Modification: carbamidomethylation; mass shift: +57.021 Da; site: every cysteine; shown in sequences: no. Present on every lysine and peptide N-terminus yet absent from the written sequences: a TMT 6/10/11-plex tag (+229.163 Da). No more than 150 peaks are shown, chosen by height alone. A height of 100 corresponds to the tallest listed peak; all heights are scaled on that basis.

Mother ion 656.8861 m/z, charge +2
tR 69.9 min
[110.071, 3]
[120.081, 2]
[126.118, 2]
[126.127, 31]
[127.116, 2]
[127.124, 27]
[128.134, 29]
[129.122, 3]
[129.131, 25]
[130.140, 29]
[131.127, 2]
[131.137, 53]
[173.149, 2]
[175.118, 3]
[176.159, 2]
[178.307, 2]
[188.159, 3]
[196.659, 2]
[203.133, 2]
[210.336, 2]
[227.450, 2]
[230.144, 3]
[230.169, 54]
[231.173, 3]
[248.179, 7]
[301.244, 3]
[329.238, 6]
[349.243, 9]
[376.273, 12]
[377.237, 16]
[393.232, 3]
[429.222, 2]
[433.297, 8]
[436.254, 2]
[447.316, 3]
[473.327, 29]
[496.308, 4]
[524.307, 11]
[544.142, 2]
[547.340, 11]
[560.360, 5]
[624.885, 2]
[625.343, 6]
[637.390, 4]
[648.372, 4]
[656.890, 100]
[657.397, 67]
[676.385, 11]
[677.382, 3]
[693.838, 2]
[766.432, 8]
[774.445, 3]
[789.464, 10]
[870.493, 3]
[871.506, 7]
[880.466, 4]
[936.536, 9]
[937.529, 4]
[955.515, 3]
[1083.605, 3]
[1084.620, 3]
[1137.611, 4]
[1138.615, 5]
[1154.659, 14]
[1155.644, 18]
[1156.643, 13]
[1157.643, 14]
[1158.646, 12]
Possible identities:
* FFLENGK, 99%
Mods: only the fixed ones
Calculated mass: 1311.7593 Da
Mass error: -1.2 ppm
Cleavages seen: 6 of 6
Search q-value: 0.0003
Observed mass: 1311.758 Da
Order not fixed by the main ion series: none
Fragment ions: imm. F (120.081) | tag reporter (126.118) | tag reporter (126.127) | tag reporter (127.124) | tag reporter (128.134) | tag reporter (129.131) | tag reporter (130.140) | tag reporter (131.137) | intact tag (230.169) | intact tag 13C (231.173) | a1 (349.243) | y1 (376.273) | b1 (377.237) | y2 (433.297) | a2 (496.308) | b2 (524.307) | y3 (547.340) | b3 (637.390) | parent-NH3(2+) (648.372) | parent(2+) (656.890) | parent(2+) 13C (657.397) | y4 (676.385) | y4 13C (677.382) | b4 (766.432) | y5 (789.464) | b5 (880.466) | y6 (936.536)

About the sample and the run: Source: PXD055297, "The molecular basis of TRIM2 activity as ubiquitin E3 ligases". The study's record names Homo sapiens and Mus musculus. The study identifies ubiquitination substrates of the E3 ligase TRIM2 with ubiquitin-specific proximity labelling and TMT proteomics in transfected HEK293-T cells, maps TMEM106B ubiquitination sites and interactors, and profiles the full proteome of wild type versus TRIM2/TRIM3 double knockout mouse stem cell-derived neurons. Conditions of this sample: method: TMT isobaric labelling, high pH reversed-phase fractionation, nanoLC-MS/MS DDA; fraction: fraction 7. enzyme=trypsin. Fragment ions were generated by HCD.